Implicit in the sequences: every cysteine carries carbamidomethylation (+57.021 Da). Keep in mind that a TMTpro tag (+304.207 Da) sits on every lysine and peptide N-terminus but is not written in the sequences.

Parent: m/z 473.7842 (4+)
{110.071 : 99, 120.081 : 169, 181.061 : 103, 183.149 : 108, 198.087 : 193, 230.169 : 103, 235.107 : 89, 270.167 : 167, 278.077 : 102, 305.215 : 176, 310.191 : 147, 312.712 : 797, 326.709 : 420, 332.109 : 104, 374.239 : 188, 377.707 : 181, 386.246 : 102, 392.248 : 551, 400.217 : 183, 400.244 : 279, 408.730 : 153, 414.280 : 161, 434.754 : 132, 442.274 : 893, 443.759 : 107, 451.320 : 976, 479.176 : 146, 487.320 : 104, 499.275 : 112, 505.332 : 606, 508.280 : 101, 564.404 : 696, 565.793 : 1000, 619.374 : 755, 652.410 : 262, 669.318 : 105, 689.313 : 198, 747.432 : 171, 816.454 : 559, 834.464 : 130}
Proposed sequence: HPLFSEDVVLK
Chance of being right: 99%
Modified residues: only the fixed ones
Elemental formula: C76[13C]14H144N16[15N]4O23
Calculated monoisotopic mass: 1891.1064 Da
Precursor error: +0.7 ppm
Protein: Sorting nexin-8 (SNX8, Q9Y5X2)
Organism: Homo sapiens
Neutral mass: 1891.108 Da
What each peak is:
{110.071 : 99 = immonium H, 120.081 : 169 = immonium F, 181.061 : 103 = ?, 183.149 : 108 = ?, 198.087 : 193 = ?, 230.169 : 103 = ?, 235.107 : 89 = int(FS), 270.167 : 167 = b2 2+, 278.077 : 102 = ?, 305.215 : 176 = whole tag, 310.191 : 147 = ?, 312.712 : 797 = ?, 326.709 : 420 = b3 2+, 332.109 : 104 = int(SED), 374.239 : 188 = ?, 377.707 : 181 = ?, 386.246 : 102 = ?, 392.248 : 551 = ?, 400.217 : 183 = ?, 400.244 : 279 = b4 2+, 408.730 : 153 = ?, 414.280 : 161 = a1, 434.754 : 132 = b5-H2O 2+, 442.274 : 893 = b1, 443.759 : 107 = b5 2+, 451.320 : 976 = y1, 479.176 : 146 = int(FSED), 487.320 : 104 = ?, 499.275 : 112 = b6-H2O 2+, 505.332 : 606 = ?, 508.280 : 101 = b6 2+, 564.404 : 696 = y2, 565.793 : 1000 = b7 2+, 619.374 : 755 = ?, 652.410 : 262 = b3, 669.318 : 105 = ?, 689.313 : 198 = int(PLFSED), 747.432 : 171 = ?, 816.454 : 559 = ?, 834.464 : 130 = ?}

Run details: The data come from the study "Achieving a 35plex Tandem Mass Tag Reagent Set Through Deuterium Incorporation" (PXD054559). Sampled organism(s): Homo sapiens. Experimental condition: material: cells. Protease for the digest: trypsin. The spectra were recorded with HCD fragmentation.